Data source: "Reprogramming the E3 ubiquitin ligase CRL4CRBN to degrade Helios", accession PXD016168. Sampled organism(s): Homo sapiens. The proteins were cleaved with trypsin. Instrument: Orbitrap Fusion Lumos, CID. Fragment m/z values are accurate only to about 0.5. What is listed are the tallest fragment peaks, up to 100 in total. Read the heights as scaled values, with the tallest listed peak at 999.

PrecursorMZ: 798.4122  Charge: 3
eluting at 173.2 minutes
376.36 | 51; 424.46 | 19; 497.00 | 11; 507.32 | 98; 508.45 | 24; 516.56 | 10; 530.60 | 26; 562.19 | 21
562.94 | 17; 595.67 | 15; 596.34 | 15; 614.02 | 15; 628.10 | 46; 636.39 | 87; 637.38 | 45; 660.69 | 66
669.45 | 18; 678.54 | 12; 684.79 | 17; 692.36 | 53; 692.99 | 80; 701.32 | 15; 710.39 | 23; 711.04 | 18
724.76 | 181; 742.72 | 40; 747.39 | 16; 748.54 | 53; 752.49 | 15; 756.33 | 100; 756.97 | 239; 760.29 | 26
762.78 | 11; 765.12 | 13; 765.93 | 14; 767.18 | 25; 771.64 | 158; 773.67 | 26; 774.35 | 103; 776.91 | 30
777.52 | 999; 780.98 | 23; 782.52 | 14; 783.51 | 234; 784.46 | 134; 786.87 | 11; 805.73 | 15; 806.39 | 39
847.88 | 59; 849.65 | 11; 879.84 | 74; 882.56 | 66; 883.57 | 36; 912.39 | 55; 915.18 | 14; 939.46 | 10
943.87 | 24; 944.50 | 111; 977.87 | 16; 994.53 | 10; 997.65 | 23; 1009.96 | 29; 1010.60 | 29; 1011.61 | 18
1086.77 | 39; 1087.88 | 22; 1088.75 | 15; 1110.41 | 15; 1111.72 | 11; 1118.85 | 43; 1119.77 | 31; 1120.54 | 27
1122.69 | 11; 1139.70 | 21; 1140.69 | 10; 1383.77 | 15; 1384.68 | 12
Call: (+229.16)-K(+229.16)MEM(+15.99)EMEQVFEMK(+229.16) (confidence 80%); else (+229.16)-K(+229.16)M(+15.99)EMEMEQVFEMK(+229.16) (confidence 15%); else (+229.16)-K(+229.16)MEMEM(+15.99)EQVFEMK(+229.16) (confidence 5%)
Neutral mass: 2392.215 Da
Fragment ions (top candidate):
376.36,y_1
507.32,y_2
508.45,y_2 M+1
628.10,b_6^2
636.39,y_3
637.38,y_3 M+1
692.36,b_7^2
756.33,b_8^2
774.35,y_10^2
783.51,y_4
784.46,y_4 M+1
882.56,y_5
883.57,y_5 M+1
1010.60,y_6
1011.61,y_6 M+1
1139.70,y_7
1140.69,y_7 M+1
1383.77,b_7
1384.68,b_7 M+1